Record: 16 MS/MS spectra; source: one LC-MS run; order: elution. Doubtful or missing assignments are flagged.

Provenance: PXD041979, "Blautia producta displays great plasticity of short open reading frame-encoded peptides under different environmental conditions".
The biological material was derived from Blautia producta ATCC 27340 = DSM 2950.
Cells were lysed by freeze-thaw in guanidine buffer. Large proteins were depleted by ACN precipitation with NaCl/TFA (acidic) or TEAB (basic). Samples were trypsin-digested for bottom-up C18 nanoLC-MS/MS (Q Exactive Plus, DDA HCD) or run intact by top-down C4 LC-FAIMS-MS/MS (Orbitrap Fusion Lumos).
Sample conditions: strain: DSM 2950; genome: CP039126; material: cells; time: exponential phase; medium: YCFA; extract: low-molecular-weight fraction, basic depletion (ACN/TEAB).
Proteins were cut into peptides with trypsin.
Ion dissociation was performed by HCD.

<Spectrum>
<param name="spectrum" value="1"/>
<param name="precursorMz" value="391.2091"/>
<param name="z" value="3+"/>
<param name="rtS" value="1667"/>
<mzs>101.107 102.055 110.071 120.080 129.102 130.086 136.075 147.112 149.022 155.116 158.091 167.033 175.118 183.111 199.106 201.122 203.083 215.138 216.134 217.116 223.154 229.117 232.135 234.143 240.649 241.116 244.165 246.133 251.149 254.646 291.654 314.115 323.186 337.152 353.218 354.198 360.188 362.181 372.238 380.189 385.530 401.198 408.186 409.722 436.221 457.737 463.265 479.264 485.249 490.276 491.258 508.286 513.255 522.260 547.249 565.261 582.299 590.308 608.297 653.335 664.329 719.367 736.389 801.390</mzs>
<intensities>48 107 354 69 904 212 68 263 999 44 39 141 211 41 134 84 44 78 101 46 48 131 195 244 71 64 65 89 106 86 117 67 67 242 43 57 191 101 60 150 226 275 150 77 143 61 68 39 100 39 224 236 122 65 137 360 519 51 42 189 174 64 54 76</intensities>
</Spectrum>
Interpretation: KELHVEVCSK
Estimated confidence: high
What each peak is:
  101.11 a1
  102.06 imm E
  110.07 imm H
  129.10 y1-H2O
  130.09 y1-NH3
  147.11 y1
  201.12 internal-VE-CO
  203.08 internal-VC
  216.13 y2-H2O
  217.12 y2-NH3
  223.15 internal-LH-CO
  229.12 internal-VE
  234.14 y2
  241.12 b2-NH3
  246.13 b4-NH3^2+
  251.15 internal-LH
  254.65 b4^2+
  337.15 y3
  353.22 b3-H2O
  354.20 b3-NH3
  360.19 b6-NH3^2+
  362.18 internal-ELH-H2O
  380.19 internal-ELH
  385.53 prec-NH3^3+
  401.20 y7^2+
  409.72 b7-NH3^2+
  436.22 y4
  457.74 y8^2+
  490.28 b4-H2O
  491.26 b4-NH3
  508.29 b4
  513.26 b9^2+
  522.26 y9^2+
  547.25 y5-H2O
  565.26 y5
  664.33 y6
  719.37 b6-NH3
  736.39 b6
  801.39 y7

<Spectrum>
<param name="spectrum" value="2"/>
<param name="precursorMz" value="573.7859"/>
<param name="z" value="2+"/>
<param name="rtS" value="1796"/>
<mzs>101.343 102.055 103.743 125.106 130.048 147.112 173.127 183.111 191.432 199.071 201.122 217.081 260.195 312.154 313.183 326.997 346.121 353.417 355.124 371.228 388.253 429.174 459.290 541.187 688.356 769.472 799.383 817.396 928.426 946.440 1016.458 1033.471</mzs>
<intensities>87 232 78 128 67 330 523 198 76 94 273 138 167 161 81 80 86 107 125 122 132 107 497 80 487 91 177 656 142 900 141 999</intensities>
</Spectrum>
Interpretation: LSEENDAQIK
Estimated confidence: very high
Chemical formula: C47H79N13O20; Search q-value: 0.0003
What each peak is:
  102.06 imm E
  147.11 y1
  173.13 a2
  183.11 b2-H2O
  199.07 internal-SE-H2O
  201.12 b2
  217.08 internal-SE
  260.20 y2
  312.15 b3-H2O
  313.18 internal-AQI
  346.12 internal-SEE
  371.23 y3-NH3
  388.25 y3
  459.29 y4
  688.36 y6
  799.38 y7-H2O
  817.40 y7
  928.43 y8-H2O
  946.44 y8
  1033.47 y9

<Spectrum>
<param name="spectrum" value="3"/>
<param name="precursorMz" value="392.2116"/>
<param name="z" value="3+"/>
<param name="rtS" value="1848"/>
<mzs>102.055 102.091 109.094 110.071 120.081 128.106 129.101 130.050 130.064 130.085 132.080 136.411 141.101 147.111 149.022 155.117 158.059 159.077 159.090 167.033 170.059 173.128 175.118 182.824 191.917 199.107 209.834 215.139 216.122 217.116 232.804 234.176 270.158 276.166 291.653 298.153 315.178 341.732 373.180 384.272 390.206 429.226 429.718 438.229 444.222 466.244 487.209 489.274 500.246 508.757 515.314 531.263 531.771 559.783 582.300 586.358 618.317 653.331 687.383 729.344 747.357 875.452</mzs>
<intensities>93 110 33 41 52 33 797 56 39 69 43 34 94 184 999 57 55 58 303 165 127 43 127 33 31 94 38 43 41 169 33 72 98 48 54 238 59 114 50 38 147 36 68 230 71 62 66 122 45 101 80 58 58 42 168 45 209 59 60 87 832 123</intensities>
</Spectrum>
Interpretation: IWKEEVNTR
Estimated confidence: very high
Chemical formula: C52H83N15O16; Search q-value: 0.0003
What each peak is:
  102.06 imm E
  159.09 imm W
  175.12 y1
  276.17 y2
  373.18 y3-NH3
  390.21 y3
  429.23 y7-H2O^2+
  429.72 y7-NH3^2+
  438.23 y7^2+
  444.22 internal-WKE
  489.27 y4
  531.26 y8^2+
  618.32 y5
  729.34 y6-H2O
  747.36 y6
  875.45 y7

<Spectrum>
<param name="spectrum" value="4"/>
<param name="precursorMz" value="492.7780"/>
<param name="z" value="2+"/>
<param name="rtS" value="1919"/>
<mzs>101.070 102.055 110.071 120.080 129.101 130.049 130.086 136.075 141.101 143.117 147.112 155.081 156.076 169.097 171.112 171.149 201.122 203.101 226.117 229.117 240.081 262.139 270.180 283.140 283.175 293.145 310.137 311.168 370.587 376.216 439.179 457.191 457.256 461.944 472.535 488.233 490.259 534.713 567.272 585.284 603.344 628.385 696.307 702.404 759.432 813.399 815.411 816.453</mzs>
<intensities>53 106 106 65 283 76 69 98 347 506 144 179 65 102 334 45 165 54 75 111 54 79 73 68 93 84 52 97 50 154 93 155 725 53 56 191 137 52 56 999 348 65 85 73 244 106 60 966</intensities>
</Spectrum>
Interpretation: APGGVLNAGTK
Estimated confidence: very high
Chemical formula: C42H73N13O14; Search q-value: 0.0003
What each peak is:
  129.10 y1-H2O
  130.09 y1-NH3
  141.10 a2
  147.11 y1
  155.08 internal-PG
  169.10 b2
  226.12 b3
  270.18 internal-GVL
  283.14 b4
  311.17 internal-PGGV
  376.22 y4
  457.26 y10^2+
  490.26 y5
  603.34 y6
  702.40 y7
  759.43 y8
  816.45 y9

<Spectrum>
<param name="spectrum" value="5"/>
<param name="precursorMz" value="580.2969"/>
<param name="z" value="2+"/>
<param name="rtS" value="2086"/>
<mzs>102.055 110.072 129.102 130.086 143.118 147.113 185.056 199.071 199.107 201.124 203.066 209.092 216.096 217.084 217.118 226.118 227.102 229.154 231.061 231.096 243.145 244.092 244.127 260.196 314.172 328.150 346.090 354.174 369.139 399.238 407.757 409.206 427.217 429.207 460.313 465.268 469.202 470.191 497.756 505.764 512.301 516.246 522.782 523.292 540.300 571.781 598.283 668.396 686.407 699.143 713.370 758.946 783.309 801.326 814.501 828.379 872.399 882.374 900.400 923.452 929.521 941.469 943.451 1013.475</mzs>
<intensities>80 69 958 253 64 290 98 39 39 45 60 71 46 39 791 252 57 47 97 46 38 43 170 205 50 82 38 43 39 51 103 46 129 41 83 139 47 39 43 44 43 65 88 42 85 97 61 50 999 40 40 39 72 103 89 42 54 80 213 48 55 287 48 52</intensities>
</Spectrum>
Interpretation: DDDKPETVLK
Estimated confidence: very high
Chemical formula: C49H82N12O20; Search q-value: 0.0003
What each peak is:
  102.06 imm E
  129.10 y1-H2O
  130.09 y1-NH3
  147.11 y1
  199.11 internal-PE-CO
  201.12 internal-TV
  203.07 a2
  209.09 internal-PE-H2O
  227.10 internal-PE
  231.06 b2
  231.10 internal-ET
  244.13 internal-DK
  260.20 y2
  328.15 internal-PET
  346.09 b3
  399.24 y7-NH3^2+
  407.76 y7^2+
  427.22 internal-PETV
  460.31 y4
  465.27 y8^2+
  522.78 y9^2+
  540.30 internal-PETVL
  571.78 prec-NH3^2+
  668.40 y6-H2O
  686.41 y6
  783.31 b7-H2O
  801.33 b7
  814.50 y7
  872.40 a8
  882.37 b8-H2O
  900.40 b8
  929.52 y8
  1013.48 b9

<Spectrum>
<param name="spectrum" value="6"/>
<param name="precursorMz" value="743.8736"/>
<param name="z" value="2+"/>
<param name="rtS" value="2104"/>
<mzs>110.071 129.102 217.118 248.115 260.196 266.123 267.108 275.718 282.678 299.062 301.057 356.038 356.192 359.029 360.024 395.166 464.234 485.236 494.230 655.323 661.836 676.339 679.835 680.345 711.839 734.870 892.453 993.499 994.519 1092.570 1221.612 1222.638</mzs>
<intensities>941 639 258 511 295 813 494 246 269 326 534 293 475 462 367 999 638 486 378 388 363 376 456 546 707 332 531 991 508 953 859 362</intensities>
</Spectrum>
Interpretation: GAHEVTVETVTSEK
Estimated confidence: high
Chemical formula: C62H103N17O25; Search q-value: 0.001
What each peak is:
  110.07 imm H
  129.10 y1-H2O
  248.12 b3-H2O
  266.12 b3
  267.11 internal-HE
  395.17 b4
  464.23 y4
  494.23 b5
  676.34 b7-H2O
  679.84 y12^2+
  734.87 prec-H2O^2+
  892.45 y8
  993.50 y9
  1092.57 y10
  1221.61 y11

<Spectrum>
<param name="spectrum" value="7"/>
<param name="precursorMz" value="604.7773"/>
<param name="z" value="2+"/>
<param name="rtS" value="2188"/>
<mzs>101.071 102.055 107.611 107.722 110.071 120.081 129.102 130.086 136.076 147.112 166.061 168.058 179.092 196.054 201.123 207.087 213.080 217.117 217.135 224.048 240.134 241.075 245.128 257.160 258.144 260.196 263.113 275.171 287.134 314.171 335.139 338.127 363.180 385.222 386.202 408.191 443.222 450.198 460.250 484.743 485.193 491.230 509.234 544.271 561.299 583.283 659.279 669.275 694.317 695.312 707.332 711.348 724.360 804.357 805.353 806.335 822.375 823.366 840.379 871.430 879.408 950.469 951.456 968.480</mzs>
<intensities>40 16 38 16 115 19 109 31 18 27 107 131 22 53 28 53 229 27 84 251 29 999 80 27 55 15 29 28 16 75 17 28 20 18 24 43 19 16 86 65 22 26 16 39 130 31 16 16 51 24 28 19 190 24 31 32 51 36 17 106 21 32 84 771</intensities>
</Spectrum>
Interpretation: CHPFYTGQQK
Estimated confidence: high
What each peak is:
  101.07 imm Q
  110.07 imm H
  120.08 imm F
  129.10 y1-H2O
  130.09 y1-NH3
  136.08 imm Y
  147.11 y1
  213.08 a2
  217.14 internal-PF-CO
  241.08 b2
  245.13 internal-PF
  257.16 y2-H2O
  258.14 y2-NH3
  275.17 y2
  287.13 internal-TGQ
  338.13 b3
  386.20 y3-NH3
  408.19 internal-PFY
  443.22 y4-NH3
  450.20 internal-YTGQ
  460.25 y4
  484.74 y8^2+
  485.19 b4
  544.27 y5-NH3
  561.30 y5
  694.32 internal-PFYTGQ
  707.33 y6-NH3
  724.36 y6
  871.43 y7
  950.47 y8-H2O
  951.46 y8-NH3
  968.48 y8

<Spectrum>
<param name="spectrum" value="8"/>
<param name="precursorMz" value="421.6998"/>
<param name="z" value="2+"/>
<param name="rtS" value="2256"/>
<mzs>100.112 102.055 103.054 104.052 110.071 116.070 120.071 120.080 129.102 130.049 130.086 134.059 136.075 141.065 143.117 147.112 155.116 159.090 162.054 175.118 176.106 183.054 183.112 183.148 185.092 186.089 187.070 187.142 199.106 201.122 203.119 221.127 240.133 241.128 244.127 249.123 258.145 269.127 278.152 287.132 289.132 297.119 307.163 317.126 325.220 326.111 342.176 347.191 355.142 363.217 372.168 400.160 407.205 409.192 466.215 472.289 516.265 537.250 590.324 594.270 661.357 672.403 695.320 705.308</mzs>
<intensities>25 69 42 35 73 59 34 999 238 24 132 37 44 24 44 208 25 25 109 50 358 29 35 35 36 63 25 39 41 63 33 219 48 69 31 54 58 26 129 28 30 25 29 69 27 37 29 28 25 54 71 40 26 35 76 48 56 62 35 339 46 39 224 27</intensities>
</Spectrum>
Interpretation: FTGAGMMK
Estimated confidence: very high
Chemical formula: C36H59N9O10S2; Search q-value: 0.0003
What each peak is:
  104.05 imm M
  120.08 imm F
  129.10 y1-H2O
  130.09 y1-NH3
  147.11 y1
  221.13 a2
  249.12 b2
  269.13 y5^2+
  278.15 y2
  287.13 internal-TGAG
  317.13 internal-GAGM
  409.19 y3
  466.22 y4
  537.25 y5
  594.27 y6
  695.32 y7

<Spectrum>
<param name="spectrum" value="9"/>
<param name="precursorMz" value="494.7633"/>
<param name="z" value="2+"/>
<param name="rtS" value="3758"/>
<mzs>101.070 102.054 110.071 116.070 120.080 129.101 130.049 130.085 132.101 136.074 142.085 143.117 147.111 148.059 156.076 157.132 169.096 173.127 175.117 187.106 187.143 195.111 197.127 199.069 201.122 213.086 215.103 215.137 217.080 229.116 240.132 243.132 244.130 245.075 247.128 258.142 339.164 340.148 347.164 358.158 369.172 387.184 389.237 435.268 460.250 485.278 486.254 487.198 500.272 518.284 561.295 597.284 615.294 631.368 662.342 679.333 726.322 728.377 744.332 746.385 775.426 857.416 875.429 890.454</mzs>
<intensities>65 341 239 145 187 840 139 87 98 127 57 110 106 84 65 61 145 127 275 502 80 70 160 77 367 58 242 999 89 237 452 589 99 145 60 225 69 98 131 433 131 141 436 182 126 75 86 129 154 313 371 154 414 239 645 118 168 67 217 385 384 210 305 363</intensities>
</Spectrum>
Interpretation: IEDLEKEI
Estimated confidence: very high
Chemical formula: C43H73N9O17; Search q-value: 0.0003
What each peak is:
  102.05 imm E
  132.10 y1
  215.14 a2
  243.13 b2
  340.15 b3-H2O
  358.16 b3
  369.17 internal-EKE-H2O
  387.18 internal-EKE
  389.24 y3
  486.25 internal-DLEK
  487.20 internal-EDLE
  500.27 y4-H2O
  631.37 y5
  728.38 b6
  746.39 y6
  857.42 b7
  875.43 y7
Likely interfering peptide: VDITTLGDR [z=2] - y1 175.12, b2 215.10, y3 347.16, y4 460.25, y5 561.30, y6 662.34, y7 775.43, y8 890.45

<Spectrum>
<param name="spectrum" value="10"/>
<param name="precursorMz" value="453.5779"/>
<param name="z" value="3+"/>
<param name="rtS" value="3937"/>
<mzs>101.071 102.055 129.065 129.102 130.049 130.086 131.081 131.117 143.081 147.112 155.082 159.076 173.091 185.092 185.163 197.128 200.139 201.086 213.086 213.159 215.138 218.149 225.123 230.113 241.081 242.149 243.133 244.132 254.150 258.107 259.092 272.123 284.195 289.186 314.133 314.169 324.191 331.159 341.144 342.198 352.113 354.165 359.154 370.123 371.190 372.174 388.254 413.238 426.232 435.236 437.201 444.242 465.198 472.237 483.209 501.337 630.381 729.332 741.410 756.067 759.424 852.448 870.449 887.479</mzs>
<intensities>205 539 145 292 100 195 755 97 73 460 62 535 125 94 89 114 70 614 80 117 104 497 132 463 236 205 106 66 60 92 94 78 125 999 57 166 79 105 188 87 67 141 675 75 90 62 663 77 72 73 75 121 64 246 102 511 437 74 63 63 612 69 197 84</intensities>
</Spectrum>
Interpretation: SAAELQEELVAAK
Estimated confidence: very high
Chemical formula: C58H99N15O22; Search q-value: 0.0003
What each peak is:
  101.07 imm Q
  102.06 imm E
  129.10 y1-H2O
  130.09 y1-NH3
  131.08 a2
  143.08 internal-AA
  147.11 y1
  159.08 b2
  173.09 internal-AE-CO
  185.16 internal-LV-CO
  200.14 y2-H2O
  201.09 internal-AE
  213.16 internal-LV
  215.14 internal-EL-CO
  218.15 y2
  225.12 internal-EL-H2O
  230.11 b3
  241.08 internal-EE-H2O
  242.15 internal-LQ
  243.13 internal-EL
  258.11 internal-QE
  259.09 internal-EE
  272.12 internal-AAE
  284.20 internal-LVA
  289.19 y3
  314.17 internal-AEL
  324.19 internal-ELV-H2O
  331.16 a4
  341.14 b4-H2O
  342.20 internal-ELV
  354.17 internal-EEL-H2O
  359.15 b4
  371.19 internal-ELQ
  372.17 internal-EEL
  388.25 y4
  413.24 internal-ELVA
  435.24 y8-H2O^2+
  444.24 y8^2+
  472.24 b5
  501.34 y5
  630.38 y6
  729.33 b7
  741.41 y7-H2O
  759.42 y7
  870.45 y8-NH3
  887.48 y8

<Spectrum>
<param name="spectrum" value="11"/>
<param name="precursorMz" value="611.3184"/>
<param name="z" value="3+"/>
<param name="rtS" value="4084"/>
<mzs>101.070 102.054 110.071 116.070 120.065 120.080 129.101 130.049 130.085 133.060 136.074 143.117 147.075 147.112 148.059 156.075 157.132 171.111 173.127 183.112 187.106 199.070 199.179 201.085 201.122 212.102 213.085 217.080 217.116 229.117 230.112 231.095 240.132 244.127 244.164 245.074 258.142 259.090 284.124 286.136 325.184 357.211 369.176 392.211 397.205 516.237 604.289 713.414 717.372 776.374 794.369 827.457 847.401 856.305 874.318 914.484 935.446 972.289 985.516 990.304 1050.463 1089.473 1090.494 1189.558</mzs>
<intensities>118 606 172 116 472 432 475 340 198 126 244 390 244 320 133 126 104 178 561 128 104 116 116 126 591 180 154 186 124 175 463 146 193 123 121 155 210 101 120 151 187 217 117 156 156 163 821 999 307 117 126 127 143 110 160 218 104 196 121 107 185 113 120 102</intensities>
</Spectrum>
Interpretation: EKEFIEAASNPNLLEK
Estimated confidence: high
Chemical formula: C81H130N20O28; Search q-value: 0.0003
What each peak is:
  102.05 a1
  120.08 imm F
  129.10 y1-H2O
  130.09 y1-NH3
  147.11 y1
  212.10 internal-AAS-H2O
  230.11 internal-AAS
  240.13 b2-H2O
  258.14 b2
  325.18 internal-PNL
  357.21 y6^2+
  369.18 b3-H2O
  516.24 b4-H2O
  713.41 y6
  776.37 b6
  827.46 y7
  914.48 y8
  985.52 y9

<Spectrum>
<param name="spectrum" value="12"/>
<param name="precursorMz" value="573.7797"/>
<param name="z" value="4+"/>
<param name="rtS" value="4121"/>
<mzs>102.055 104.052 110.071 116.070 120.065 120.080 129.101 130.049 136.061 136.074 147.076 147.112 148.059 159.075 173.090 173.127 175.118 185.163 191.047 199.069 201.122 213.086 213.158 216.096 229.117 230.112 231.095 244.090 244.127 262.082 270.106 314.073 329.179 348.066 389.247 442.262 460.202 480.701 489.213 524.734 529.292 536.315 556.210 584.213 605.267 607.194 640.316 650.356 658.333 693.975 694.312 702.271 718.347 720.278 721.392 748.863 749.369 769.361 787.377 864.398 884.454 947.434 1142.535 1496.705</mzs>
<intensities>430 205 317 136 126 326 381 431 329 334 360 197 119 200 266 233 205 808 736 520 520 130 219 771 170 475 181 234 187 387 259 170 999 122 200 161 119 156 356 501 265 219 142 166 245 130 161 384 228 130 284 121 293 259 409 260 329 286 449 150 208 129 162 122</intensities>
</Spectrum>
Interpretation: LVDAMEHPEKEEYANFTIR
Estimated confidence: very high
Chemical formula: C101H154N26O33S; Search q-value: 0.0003
What each peak is:
  102.06 imm E
  104.05 imm M
  110.07 imm H
  120.08 imm F
  136.07 imm Y
  175.12 y1
  185.16 a2
  213.16 b2
  389.25 y3
  536.32 y4
  650.36 y5
  693.98 y17^3+
  694.31 y17^3+ isotope
  721.39 y6
  748.86 y12^2+
  749.37 y12^2+ isotope
  884.45 y7
  947.43 y15^2+
  1142.54 y9

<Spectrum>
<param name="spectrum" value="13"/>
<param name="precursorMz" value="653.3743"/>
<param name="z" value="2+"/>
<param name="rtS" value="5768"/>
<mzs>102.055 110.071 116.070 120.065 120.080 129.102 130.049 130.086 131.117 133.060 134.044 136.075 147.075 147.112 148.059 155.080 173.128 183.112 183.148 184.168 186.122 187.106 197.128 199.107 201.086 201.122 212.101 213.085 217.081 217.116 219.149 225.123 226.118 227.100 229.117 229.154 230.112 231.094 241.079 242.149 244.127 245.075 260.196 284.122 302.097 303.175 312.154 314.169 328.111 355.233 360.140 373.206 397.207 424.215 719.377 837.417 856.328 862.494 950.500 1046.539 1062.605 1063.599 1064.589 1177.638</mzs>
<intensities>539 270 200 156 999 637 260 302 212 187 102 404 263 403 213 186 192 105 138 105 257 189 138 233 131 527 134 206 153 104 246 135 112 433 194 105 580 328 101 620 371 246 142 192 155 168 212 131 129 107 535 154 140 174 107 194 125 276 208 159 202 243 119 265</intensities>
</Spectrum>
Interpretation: KDSLSMLLSALK
Estimated confidence: high
Chemical formula: C57H104N14O18S; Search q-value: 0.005
What each peak is:
  129.10 y1-H2O
  130.09 y1-NH3
  147.11 y1
  226.12 b2-H2O
  227.10 b2-NH3
  244.13 b2
  260.20 y2
  862.49 y8
  1046.54 b10
  1062.61 y10
  1063.60 y10 isotope
  1177.64 y11

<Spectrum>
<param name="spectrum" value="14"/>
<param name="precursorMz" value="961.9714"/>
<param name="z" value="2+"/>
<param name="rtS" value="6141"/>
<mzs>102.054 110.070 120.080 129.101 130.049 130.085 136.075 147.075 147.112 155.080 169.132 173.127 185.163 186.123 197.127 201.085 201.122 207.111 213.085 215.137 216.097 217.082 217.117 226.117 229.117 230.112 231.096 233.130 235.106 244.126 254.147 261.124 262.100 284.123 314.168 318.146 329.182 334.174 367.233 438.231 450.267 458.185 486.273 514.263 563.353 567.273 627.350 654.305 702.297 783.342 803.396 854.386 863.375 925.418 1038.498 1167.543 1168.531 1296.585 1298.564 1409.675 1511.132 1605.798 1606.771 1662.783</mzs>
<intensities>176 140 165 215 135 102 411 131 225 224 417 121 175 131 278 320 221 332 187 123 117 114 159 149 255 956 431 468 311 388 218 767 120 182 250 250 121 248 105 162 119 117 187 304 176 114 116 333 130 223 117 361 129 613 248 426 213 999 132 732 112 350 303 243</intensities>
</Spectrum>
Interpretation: M(ox)LGPVIEEIAAESEGAYK
Estimated confidence: very high
Chemical formula: C84H135N19O30S; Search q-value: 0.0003
What each peak is:
  102.05 imm E
  129.10 y1-H2O
  130.09 y1-NH3
  136.08 imm Y
  147.11 y1
  155.08 internal-GP
  197.13 b2-CH4SO
  201.09 internal-AE
  207.11 internal-AY-CO
  217.08 internal-ES
  233.13 a2
  235.11 internal-AY
  254.15 b3-CH4SO
  261.12 b2
  314.17 internal-EIA
  318.15 b3
  367.23 internal-LGPV
  438.23 y4
  450.27 b5-CH4SO
  486.27 a5
  514.26 b5
  563.35 b6-CH4SO
  567.27 y5
  627.35 b6
  654.31 y6
  783.34 y7
  803.40 y15^2+
  854.39 y8
  925.42 y9
  1038.50 y10
  1167.54 y11
  1296.59 y12
  1409.68 y13
  1605.80 y15

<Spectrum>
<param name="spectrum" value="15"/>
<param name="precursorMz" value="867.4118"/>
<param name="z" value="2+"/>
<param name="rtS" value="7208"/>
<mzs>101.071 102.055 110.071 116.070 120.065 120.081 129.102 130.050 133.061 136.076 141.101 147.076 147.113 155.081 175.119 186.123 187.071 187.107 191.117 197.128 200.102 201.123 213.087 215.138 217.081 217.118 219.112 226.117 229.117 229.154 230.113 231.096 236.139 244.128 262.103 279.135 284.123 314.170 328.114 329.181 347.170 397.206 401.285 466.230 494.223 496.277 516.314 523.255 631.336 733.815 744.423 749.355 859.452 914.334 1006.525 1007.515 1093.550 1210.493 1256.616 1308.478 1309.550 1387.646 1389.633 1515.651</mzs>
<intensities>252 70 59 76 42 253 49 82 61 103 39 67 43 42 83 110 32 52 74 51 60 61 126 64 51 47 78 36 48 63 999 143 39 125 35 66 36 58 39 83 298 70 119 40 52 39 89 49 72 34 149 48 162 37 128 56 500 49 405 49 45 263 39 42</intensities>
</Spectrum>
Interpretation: FAQMYSFDIDDIIR
Estimated confidence: very high
Chemical formula: C79H116N18O24S; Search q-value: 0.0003
What each peak is:
  101.07 imm Q
  120.08 imm F
  136.08 imm Y
  175.12 y1
  191.12 a2
  200.10 internal-AQ
  201.12 internal-DI-CO
  219.11 b2
  229.12 internal-DI
  347.17 b3
  401.29 y3
  516.31 y4
  631.34 y5
  744.42 y6
  749.36 y12-H2O^2+
  859.45 y7
  1006.53 y8
  1093.55 y9
  1256.62 y10
  1387.65 y11

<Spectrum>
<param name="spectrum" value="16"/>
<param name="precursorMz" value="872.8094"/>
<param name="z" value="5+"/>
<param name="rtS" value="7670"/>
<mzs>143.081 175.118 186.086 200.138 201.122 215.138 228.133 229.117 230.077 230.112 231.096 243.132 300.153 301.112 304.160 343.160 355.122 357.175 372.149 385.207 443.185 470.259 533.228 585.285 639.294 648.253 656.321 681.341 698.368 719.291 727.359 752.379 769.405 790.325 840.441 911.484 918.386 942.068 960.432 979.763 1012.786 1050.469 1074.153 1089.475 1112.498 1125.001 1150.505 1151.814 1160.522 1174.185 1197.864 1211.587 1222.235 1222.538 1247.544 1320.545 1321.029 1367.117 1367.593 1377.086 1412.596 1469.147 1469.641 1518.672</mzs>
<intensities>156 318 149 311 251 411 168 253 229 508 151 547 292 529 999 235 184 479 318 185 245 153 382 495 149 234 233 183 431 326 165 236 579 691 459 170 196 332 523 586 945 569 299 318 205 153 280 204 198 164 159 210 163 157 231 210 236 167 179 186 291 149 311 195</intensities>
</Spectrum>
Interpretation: IENIDLAAANDAIVIALCSAEGIAADNDERMM[+15.9949]HCQNMLER
Estimated confidence: very low
Alternatives: IENIDLAAANDAIVIALCSAEGIAADNDERM[+15.9949]MHCQNMLER (very low); IENIDLAAANDAIVIALCSAEGIAADNDERMMHCQNM[+15.9949]LER (very low)
Too few site-determining ions to place the modification firmly.
What each peak is, taking the likeliest candidate:
  143.08 internal-AA
  175.12 y1
  186.09 internal-AN
  200.14 internal-NI-CO
  201.12 internal-ID-CO
  215.14 a2
  228.13 internal-NI
  229.12 internal-ID
  230.08 internal-ND
  243.13 b2
  300.15 internal-DLA
  301.11 internal-AND
  304.16 y2
  343.16 internal-NID
  357.18 b3
  372.15 internal-AAND
  470.26 b4
  585.29 b5
  681.34 b6-NH3
  698.37 b6
  752.38 b7-NH3
  769.41 b7
  840.44 b8
  911.48 b9
  918.39 y24^3+
  942.07 y25^3+
  979.76 y26^3+
  1012.79 y27^3+
  1050.47 y28^3+
  1074.15 y29^3+
  1112.50 y30^3+
  1150.51 y31^3+
  1174.19 y32^3+
  1197.86 y33^3+
  1211.59 b12
  1320.55 y23^2+
  1377.09 y24^2+
  1412.60 y25^2+
  1469.15 y26^2+
  1469.64 y26^2+ isotope
  1518.67 y27^2+